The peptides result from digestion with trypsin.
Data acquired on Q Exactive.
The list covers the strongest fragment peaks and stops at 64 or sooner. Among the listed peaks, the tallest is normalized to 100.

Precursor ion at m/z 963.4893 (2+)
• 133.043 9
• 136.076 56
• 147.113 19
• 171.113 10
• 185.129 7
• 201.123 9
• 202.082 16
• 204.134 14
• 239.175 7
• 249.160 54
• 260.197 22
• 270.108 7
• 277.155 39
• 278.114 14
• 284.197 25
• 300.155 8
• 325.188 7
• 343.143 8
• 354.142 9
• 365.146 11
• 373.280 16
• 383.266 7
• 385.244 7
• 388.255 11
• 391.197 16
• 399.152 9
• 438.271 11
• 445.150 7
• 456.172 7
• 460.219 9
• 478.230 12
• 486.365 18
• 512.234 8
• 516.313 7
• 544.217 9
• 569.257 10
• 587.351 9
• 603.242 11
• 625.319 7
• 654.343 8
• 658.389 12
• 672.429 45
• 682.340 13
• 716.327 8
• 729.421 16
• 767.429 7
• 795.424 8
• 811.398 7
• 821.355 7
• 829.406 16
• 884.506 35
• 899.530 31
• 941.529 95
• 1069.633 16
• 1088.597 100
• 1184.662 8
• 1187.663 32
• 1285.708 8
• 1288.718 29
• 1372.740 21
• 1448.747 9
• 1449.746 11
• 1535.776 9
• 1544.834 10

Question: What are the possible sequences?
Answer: LYNSC(+57.02)TVFGPDGELLLK
Reliability: confident

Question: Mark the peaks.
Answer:
133.043  Imm-C(cam)
136.076  Imm-Y
147.113  y1
201.123  internal TV
202.082  internal NS
249.160  a2
260.197  y2
270.108  internal GPD
277.155  b2
278.114  internal YN
300.155  internal GEL
365.146  internal YNS
373.280  y3
391.197  b3
399.152  internal PDGE
460.219  b4-H2O
478.230  b4
486.365  y4
512.234  internal PDGEL
625.319  internal PDGELL
672.429  y6
821.355  b7-NH3
884.506  y8
941.529  y9
1088.597  y10
1187.663  y11
1288.718  y12
1448.747  y13
1449.746  y13 M+1
1535.776  y14
Probable co-eluting peptide: VAIVTASTDGIGLAAAQALGK (2+), giving b2 171.113, y2 204.134, b3 284.197, b4 383.266, y4 388.255, y5 516.313, y6 587.351, y7 658.389, y8 729.421, y10 899.530, y12 1069.633, y13 1184.662, y14 1285.708, y15 1372.740, y17 1544.834